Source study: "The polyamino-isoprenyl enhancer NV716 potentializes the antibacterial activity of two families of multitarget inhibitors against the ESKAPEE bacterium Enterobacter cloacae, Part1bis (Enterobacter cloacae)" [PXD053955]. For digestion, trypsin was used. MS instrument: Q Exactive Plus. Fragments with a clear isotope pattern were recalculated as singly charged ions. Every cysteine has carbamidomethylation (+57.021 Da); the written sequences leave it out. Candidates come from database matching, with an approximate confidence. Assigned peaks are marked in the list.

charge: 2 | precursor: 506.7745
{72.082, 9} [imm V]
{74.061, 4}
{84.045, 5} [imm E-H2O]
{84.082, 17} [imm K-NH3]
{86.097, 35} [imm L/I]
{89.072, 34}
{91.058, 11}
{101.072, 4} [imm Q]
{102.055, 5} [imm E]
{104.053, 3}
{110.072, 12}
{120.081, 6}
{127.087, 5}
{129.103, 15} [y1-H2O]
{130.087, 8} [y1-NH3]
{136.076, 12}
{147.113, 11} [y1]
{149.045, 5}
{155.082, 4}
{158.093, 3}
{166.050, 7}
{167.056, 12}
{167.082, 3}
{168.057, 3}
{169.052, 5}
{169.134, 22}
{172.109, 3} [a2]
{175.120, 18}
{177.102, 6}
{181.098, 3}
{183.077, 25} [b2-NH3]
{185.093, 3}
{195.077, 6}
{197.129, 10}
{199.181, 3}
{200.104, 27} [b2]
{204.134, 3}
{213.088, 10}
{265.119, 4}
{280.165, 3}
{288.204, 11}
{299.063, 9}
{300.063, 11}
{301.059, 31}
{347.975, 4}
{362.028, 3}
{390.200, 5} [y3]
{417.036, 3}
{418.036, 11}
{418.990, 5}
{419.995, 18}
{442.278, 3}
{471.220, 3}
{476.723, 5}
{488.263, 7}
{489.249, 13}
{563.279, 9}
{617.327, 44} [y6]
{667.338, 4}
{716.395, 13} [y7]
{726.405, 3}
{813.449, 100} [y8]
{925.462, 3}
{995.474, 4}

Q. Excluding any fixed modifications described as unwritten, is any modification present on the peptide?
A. No reportable modification.

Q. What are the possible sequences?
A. {"AQPVGGLNEK": "99%"}

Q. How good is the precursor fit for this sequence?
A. The calculated m/z is 506.7747, so the error is -0.5 ppm.

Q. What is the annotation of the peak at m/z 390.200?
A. m/z 390.200 is due to y3, that is, the last 3 residues (NEK), charge 1+.

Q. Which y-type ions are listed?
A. y1, y3, y6, y7 and y8.

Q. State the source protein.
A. endopeptidase La (TUM16652_05100, A0ABD0BK69), residues 472 to 481; the same sequence is also encoded elsewhere (other genes: 11).